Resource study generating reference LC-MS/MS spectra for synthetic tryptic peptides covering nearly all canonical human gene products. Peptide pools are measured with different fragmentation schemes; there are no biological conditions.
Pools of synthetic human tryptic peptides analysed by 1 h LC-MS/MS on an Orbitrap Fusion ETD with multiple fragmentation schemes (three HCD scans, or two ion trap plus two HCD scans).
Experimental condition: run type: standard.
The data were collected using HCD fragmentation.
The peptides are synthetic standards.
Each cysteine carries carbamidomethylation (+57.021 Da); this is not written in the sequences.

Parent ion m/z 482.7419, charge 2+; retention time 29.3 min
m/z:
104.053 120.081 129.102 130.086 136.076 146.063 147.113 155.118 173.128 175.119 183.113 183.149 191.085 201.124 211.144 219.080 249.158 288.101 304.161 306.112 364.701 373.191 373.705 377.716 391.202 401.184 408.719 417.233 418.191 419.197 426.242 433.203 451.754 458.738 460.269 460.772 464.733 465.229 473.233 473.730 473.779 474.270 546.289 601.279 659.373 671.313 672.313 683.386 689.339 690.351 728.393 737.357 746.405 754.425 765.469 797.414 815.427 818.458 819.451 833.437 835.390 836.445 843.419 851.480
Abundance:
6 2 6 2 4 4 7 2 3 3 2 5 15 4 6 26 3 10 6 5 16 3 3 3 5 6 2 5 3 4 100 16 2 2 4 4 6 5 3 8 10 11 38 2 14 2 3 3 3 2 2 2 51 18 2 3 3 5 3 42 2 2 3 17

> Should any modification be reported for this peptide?
Nope.

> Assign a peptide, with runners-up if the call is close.
  MSSILEER 0.99

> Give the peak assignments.
y1 +R = 175.12; y2 +E = 304.16; y3 +E = 433.20; y4 +L = 546.29; y5 +I = 659.37; y6 +S = 746.41; y6^2 = 373.71; y7 +S = 833.44; b2 +MS = 219.08; b3 +S = 306.11; b4 +I = 419.20; y6-H2O = 728.39; y6-H2O^2 = 364.70; y7-H2O = 815.43; b3-H2O = 288.10; b4-H2O = 401.18; a2 = 191.09; a4 = 391.20; SI-CO internal = 173.13; SI-H2O internal = 183.11; SI internal = 201.12; M immonium = 104.05

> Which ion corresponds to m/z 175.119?
At m/z 175.119: y1, corresponding to the last residue (R), charge 1+.

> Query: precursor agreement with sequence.
m/z (calc) = 482.7420; error = -0.3 ppm.

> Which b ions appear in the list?
b2, b3 and b4.